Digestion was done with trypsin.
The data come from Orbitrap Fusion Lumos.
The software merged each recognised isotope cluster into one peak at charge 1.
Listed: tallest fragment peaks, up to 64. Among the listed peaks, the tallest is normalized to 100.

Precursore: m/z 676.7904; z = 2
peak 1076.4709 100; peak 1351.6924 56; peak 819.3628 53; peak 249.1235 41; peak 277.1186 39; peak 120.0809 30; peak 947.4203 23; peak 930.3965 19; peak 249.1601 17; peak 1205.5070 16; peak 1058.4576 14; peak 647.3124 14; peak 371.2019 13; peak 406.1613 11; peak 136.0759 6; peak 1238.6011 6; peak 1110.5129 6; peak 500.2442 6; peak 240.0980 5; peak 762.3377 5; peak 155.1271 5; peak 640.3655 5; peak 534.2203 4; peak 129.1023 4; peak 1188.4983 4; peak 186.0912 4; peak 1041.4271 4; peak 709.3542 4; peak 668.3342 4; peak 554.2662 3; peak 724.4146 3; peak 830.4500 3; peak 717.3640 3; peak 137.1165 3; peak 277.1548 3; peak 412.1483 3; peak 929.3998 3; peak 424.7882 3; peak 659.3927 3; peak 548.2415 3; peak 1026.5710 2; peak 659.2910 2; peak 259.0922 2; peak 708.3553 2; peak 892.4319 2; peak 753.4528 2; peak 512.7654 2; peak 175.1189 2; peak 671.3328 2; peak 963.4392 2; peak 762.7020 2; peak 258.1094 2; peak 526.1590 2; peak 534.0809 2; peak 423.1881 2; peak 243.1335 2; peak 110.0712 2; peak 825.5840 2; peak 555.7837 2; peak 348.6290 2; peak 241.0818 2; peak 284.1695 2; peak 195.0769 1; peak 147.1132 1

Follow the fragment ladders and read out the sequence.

The precursor, m/z 676.7904 with charge state 2+, has neutral mass 1351.566 Da.

y series, read from the C-terminus, starting from water plus a proton (19.018):
y1 155.1271: +136.1093 = K(+8.01)
y2 284.1695: +129.0424 = E
y3 371.2019: +87.0324 = S
y4 500.2442: +129.0423 = E
y5 647.3124: +147.0682 = F
y6 762.3377: +115.0253 = D
y7 819.3628: +57.0251 = G
y8 947.4203: +128.0575 = Q
y9 1076.4709: +129.0506 = E
y10 1205.5070: +129.0361 = E
The last y ion falls 147.07 short of MH+, which corresponds to F

b series, reading in from the N-terminus, initial value a proton (1.007):
b2 277.1186: +276.1113 = a gap that fits E + F (order open)
b3 406.1613: +129.0427 = E
b4 534.2203: +128.0590 = Q

The spectrum is assigned to FEEQGDFESEK[+8.0142], calculated mass 1351.566 Da.

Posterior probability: 0.99
Assigned peaks: y1 at 155.1271, y2 at 284.1695, y3 at 371.2019, y4 at 500.2442, y5 at 647.3124, y6 at 762.3377, y7 at 819.3628, y8 at 947.4203, y9 at 1076.4709, y10 at 1205.5070, b2 at 277.1186, b3 at 406.1613, b4 at 534.2203, y1-H2O at 137.1165, y8-NH3 at 930.3965, y9-H2O at 1058.4576, a2 at 249.1235, int(EQ-H2O) at 240.0980, int(EE-H2O) at 241.0818, int(EQ) at 258.1094, int(EE) at 259.0922, Imm-F at 120.0809